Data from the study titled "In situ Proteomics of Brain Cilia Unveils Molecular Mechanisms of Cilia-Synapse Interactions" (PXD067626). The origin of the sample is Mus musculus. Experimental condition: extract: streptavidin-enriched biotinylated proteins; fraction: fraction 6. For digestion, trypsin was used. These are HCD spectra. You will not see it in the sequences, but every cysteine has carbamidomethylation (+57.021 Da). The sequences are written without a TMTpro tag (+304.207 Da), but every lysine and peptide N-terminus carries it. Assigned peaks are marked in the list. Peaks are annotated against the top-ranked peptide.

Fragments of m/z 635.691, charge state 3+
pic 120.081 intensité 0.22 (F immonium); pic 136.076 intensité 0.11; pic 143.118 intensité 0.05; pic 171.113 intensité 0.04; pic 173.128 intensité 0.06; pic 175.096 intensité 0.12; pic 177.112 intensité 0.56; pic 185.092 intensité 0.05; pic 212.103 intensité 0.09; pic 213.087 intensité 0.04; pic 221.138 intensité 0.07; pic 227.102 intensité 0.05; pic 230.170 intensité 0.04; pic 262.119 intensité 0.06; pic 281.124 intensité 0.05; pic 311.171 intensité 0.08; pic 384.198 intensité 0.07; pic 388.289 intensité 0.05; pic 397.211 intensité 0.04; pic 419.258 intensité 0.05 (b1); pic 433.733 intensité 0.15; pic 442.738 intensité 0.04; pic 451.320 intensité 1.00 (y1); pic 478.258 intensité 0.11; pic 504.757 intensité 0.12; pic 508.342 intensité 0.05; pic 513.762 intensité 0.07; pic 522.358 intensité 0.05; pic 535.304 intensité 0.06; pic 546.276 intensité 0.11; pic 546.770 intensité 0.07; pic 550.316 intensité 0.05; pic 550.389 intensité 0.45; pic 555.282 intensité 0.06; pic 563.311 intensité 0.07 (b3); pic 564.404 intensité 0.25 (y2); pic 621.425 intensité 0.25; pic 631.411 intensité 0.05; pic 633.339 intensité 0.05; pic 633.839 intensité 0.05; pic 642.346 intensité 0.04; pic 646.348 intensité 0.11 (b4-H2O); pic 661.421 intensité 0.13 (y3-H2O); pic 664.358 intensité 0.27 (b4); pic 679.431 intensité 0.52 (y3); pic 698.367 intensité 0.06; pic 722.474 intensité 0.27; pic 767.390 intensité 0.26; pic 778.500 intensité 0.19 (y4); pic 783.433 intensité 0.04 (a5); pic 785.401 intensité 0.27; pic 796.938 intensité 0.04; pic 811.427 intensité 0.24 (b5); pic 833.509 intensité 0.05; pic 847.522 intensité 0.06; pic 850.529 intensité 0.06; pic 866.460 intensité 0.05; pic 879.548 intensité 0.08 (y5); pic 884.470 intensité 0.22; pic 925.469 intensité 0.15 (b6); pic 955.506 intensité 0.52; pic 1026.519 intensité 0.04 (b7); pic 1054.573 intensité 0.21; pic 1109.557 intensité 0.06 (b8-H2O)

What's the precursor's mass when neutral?
First m/z − 1.00728, then × 3: 1904.051 Da.

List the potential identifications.
NSGTFNTTVDIK
P(correct): 99%

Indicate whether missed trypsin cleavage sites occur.
No missed cleavages.

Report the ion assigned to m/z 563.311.
Assignment for m/z 563.311: b3, i.e. the first 3 residues (NSG), charge 1+.

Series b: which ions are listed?
b1, b3, b4, b5, b6 and b7.